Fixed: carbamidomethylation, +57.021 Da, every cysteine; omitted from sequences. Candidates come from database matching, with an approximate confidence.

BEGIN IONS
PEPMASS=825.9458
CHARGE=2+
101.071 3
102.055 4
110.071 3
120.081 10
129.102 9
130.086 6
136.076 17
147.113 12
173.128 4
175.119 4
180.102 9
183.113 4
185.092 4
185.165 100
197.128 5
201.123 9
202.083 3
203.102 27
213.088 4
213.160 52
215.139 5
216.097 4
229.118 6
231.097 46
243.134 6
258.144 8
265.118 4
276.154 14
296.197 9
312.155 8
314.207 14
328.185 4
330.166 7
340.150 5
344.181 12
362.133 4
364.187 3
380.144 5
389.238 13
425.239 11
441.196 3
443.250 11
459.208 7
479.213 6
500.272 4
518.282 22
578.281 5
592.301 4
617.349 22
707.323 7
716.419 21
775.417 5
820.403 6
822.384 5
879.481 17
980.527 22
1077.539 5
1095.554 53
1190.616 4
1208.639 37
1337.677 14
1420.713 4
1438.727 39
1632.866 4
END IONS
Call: LVTELDTYVVEIEK
Conf.: secure, 99%
Calculated mass: 1649.8764 Da; Bond coverage: 12 of 13; From protein: Apolipoprotein Bb, tandem duplicate 1 isoform X1 (apobb.1, A0A8M2B7H0); Precursor neutral mass: 1649.877 Da; Order not fixed by the main ion series: L1-V2
Annotation:
185.17: a(2)
1095.55: y(9)
213.16: b(2)
231.10: internal-TE
1438.73: y(12)
1208.64: y(10)
203.10: internal-TE-CO
518.28: y(4)
617.35: y(5)
980.53: y(8)
716.42: y(6)
879.48: y(7)
136.08: immonium Y
276.15: y(2)
1337.68: y(11)
314.21: b(3)
389.24: y(3)
147.11: y(1)
344.18: internal-TEL
425.24: b(4)-H2O
443.25: b(4)
296.20: b(3)-H2O
129.10: y(1)-H2O
201.12: internal-VT
312.16: internal-VTE-H2O
258.14: y(2)-H2O
459.21: internal-TELD
330.17: internal-VTE
229.12: internal-LD
243.13: internal-EL
479.21: internal-DTYV
130.09: y(1)-NH3
380.14: internal-DTY
215.14: internal-EL-CO
1077.54: y(9)-H2O
173.13: internal-VT-CO
500.27: y(4)-H2O
213.09: internal-TE-H2O
265.12: internal-TY
102.06: immonium E
328.19: internal-VVE
1420.71: y(12)-H2O
183.11: internal-VT-H2O
362.13: internal-DTY-H2O
364.19: internal-TYV

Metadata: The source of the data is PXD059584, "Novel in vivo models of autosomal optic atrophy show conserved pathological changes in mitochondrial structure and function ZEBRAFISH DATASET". The material is from Danio rerio. Recorded for this sample: material: larval heads. The digestion used trypsin. For these measurements the instrument was Q Exactive. Note that fragments of known charge are reported as if singly charged.